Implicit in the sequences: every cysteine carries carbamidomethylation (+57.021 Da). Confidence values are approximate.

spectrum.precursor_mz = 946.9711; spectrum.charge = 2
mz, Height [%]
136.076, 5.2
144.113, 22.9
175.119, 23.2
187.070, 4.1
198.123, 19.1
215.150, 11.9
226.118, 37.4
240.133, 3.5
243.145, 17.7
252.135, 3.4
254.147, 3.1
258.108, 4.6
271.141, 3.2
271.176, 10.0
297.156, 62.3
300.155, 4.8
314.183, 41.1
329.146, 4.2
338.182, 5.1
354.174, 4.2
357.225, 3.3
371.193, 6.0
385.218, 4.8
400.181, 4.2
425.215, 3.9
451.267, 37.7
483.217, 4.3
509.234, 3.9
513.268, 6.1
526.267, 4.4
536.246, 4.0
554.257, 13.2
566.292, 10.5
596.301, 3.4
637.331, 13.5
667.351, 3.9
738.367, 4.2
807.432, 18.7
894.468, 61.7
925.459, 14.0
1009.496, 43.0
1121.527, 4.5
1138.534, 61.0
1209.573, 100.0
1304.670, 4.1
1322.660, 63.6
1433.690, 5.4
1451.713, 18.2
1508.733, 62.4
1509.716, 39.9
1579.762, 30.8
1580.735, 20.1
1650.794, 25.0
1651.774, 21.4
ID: K[+43.0058]AAAGELAEDSGLADLYR [good]
PTMs: carbamylation on K1
Formula: C80H129N23O30
Monoisotopic mass: 1891.9276 Da
Mass error: +0.0 ppm
Cleavages seen: 15 of 17
Source protein: EF-hand domain-containing protein (DPMN_123039, A0A9D4GTP7)
Species: Dreissena polymorpha
Neutral mass: 1891.928 Da
Peak assignments: {"imm. Y": 136.08, "a1": 144.11, "y1": 175.12, "int. GE": 187.07, "a2": 215.15, "b2-NH3": 226.12, "b2": 243.15, "int. AGE": 258.11, "int. AAAG": 271.14, "b3-NH3": 297.16, "int. GEL": 300.16, "b3": 314.18, "int. AAGE": 329.15, "y2": 338.18, "a4": 357.23, "int. AGEL": 371.19, "b4": 385.22, "b5-NH3": 425.22, "y3": 451.27, "b6-NH3": 554.26, "y4": 566.29, "y5": 637.33, "y7": 807.43, "y8": 894.47, "y9": 1009.50, "y10": 1138.53, "y11": 1209.57, "y12": 1322.66, "y13-H2O": 1433.69, "y13": 1451.71, "y14": 1508.73, "y15": 1579.76, "y16": 1650.79}

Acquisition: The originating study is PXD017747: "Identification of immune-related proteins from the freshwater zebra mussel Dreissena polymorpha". The sample analysed here came from Dreissena polymorpha. Protein digestion was performed with trypsin. Recorded on Q Exactive HF.